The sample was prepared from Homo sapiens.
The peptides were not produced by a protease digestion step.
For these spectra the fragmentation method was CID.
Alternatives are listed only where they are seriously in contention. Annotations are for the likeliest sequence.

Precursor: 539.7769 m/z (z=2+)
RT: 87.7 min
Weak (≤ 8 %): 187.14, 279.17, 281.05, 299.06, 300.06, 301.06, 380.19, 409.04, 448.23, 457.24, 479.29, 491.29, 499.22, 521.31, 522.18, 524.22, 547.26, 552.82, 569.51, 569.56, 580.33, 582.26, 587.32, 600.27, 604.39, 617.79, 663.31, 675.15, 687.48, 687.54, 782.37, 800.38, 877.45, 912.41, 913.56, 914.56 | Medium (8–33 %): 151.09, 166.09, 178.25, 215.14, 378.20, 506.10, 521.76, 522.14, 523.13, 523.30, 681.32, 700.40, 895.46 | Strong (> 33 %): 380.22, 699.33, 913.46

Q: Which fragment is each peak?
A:
166.09: y(1)
279.17: y(2)
380.22: y(3)
479.29: y(4)
580.33: y(5)
499.22: b(4)
600.27: b(5)
699.33: b(6)
800.38: b(7)
913.46: b(8)
582.26: b(5)-H2O
681.32: b(6)-H2O
782.37: b(7)-H2O
895.46: b(8)-H2O
187.14: int TL-CO
215.14: int TL

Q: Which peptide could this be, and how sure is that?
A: FYSTTVTLF
Match probability: 0.99
Runners-up: none in contention

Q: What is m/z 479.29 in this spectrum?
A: The ion y(4) gives the peak at m/z 479.29; it corresponds to the last 4 residues (VTLF), charge 1+.

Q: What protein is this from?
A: Immunoglobulin heavy constant mu (IGHM, P01871), residues 463 to 471.